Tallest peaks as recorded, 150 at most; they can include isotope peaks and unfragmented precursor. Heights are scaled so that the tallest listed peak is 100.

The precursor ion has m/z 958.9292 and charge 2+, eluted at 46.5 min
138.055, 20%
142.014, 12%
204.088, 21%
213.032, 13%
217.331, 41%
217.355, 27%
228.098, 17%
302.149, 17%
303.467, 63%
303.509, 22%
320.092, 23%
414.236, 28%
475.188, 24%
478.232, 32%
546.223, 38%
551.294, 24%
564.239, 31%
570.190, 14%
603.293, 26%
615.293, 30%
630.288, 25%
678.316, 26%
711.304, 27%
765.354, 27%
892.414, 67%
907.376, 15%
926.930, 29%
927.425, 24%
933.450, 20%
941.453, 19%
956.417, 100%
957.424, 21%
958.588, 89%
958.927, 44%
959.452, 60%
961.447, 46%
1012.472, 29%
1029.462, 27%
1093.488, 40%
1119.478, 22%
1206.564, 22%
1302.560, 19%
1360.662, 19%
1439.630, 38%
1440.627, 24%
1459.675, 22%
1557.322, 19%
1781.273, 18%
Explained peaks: 478.232 y4; 615.293 y5 +H; 956.417 y8 +PED; 1093.488 y9 +H; 1206.564 y10 +L; 564.239 b5; 711.304 b6 +F; 961.447 b8 +LH; 1302.560 b11 +PED; 1439.630 b12 +H; 414.236 y4-CH4SO; 551.294 y5-CH4SO; 892.414 y15-H2O 2+; 475.188 b4-H2O; 546.223 b5-H2O; 933.450 a8; 926.930 prec-CH4SO 2+; 958.927 prec 2+; 927.425 prec-CH4SO 2+ M+1; 957.424 y8 M+1; 1440.627 b12 M+1
Peptide call: DEFTAFLHPEDHPSM[Oxidation]K (confidence 0.90)
Modified residues: oxidation on M15 | Calculated monoisotopic mass: 1915.8411 Da | Explained intensity: 50% | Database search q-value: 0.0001 | Protein: Reticulocalbin-3 (scf, Q9W0H8) | Protein positions: 187-202 | Measured neutral mass: 1915.844 Da

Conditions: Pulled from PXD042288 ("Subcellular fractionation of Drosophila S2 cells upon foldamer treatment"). The sample originates from Drosophila melanogaster. Cells were separated with a subcellular protein fractionation kit with an adapted MNase step, then digested by iST with SP3. Peptides were run on nanoLC C18 with a 50-min gradient and DDA on a Q Exactive HF or Orbitrap Exploris 480. Digested with trypsin. Note that the data were acquired on Q Exactive HF with HCD fragmentation.